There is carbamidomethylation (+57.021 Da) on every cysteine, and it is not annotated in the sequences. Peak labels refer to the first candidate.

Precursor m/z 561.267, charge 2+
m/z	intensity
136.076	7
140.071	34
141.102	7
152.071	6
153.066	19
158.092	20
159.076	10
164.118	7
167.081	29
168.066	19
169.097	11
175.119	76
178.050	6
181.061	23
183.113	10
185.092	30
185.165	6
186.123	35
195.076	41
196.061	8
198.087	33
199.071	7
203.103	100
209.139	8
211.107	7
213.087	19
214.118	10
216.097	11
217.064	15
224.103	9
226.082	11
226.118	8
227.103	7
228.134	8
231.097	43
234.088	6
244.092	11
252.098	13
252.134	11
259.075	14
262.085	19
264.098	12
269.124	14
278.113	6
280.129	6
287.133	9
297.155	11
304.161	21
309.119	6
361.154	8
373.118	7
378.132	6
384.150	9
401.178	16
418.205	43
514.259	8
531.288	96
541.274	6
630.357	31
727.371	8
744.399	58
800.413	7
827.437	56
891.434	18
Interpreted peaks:
y1 +R 175.119
y2 +E 304.161
y3 +N 418.205
y4 +L 531.288
y5 +V 630.357
y6 +N 744.399
y7 +M(+15.99) 891.434
b2 +TE 231.097
b3 +M(+15.99) 378.132
y1-NH3 158.092
y2-NH3 287.133
y3-NH3 401.178
y4-NH3 514.259
y6-NH3 727.371
y7-CH4SO 827.437
b2-H2O 213.087
a2 203.103
internal NV-CO 186.123
internal NV 214.118
internal NE-CO 216.097
internal NE-H2O 226.082
internal LN 228.134
internal NE 244.092
internal M(+15.99)N 262.085
internal M(+15.99)NV 361.154
Leading candidate: TEM(+15.99)NVLNER
Certainty: 99%
Runners-up: none in contention
Molecular formula: C44H76N14O18S
Bond coverage: 7 of 8
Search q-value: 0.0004
Species: Mytilus galloprovincialis

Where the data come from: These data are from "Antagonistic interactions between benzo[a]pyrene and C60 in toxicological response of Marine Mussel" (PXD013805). In terms of species, the sample is from Mytilus galloprovincialis. Sample conditions: material: digestive gland. Proteins were proteolysed with trypsin. Spectrometer: LTQ Orbitrap Velos.